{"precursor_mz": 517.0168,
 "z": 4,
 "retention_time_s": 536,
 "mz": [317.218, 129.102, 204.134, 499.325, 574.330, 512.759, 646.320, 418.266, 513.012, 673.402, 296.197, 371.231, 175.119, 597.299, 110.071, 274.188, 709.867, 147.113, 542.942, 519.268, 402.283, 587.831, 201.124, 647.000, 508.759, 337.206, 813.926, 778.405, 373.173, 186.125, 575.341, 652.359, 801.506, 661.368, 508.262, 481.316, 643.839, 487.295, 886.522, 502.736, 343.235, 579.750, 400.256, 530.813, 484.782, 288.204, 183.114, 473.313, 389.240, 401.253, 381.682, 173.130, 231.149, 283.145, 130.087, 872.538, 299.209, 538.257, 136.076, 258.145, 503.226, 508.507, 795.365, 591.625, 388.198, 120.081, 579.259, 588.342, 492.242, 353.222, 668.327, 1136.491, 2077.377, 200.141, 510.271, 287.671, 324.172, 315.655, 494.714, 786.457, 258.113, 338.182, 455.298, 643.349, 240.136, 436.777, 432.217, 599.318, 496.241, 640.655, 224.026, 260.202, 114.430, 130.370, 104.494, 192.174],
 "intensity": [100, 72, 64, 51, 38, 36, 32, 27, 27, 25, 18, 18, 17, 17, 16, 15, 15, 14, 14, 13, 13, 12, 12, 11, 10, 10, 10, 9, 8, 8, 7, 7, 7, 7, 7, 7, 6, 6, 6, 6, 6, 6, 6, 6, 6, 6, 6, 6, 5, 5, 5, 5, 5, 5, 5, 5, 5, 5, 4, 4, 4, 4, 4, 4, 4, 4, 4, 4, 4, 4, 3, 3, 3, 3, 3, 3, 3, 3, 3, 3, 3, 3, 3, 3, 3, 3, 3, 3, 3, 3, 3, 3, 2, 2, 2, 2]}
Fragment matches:
- immonium H, 110.071
- immonium F, 120.081
- immonium Y, 136.076
- y_1, 175.119
- y_2, 274.188
- y_5²⁺, 287.671
- internal AKV, 299.209
- b_5-NH3²⁺, 315.655
- b_5²⁺, 324.172
- y_6²⁺, 337.206
- b_6-NH3²⁺, 373.173
- b_6²⁺, 381.682
- internal TAKV, 400.256
- y_7²⁺, 401.253
- y_3, 402.283
- y_8²⁺, 436.777
- y_9²⁺, 487.295
- b_8-NH3²⁺, 494.714
- b_8²⁺, 503.226
- b_4, 510.271
- parent-NH3⁴⁺, 512.759
- parent-NH3⁴⁺+i, 513.012
- y_14³⁺, 519.268
- y_10²⁺, 530.813
- y_15³⁺, 542.942
- y_5, 574.330
- y_11²⁺, 587.831
- y_16³⁺, 597.299
- y_12-H2O²⁺, 643.349
- y_12-NH3²⁺, 643.839
- y_17³⁺, 646.320
- y_12²⁺, 652.359
- y_6, 673.402
- y_13²⁺, 709.867
- y_14²⁺, 778.405
- y_7, 801.506
- y_15²⁺, 813.926
- y_8, 872.538
Plausible peptides:
- KFYAHDENSTAKVGDKVR (0.99)
Calculated monoisotopic mass: 2064.0389 Da | Explained intensity: 41% | Bond coverage: 16 of 17 | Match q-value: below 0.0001 | Protein: Small ribosomal subunit protein uS17 (rpsQ, B2UMT0) | Location: 52-69 | Protein's organism: Akkermansia muciniphila | Order not fixed by the main ion series: G14-D15

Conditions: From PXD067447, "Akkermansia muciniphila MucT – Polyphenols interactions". Species: Akkermansia muciniphila ATCC BAA-835. The sample: strain: MucT (ATCC BAA-835); material: cells; medium: basal medium; treatment: vehicle control; time: 21 h. The enzyme used for digestion was trypsin. MS2 spectra: HCD, acquired on Orbitrap Exploris 480.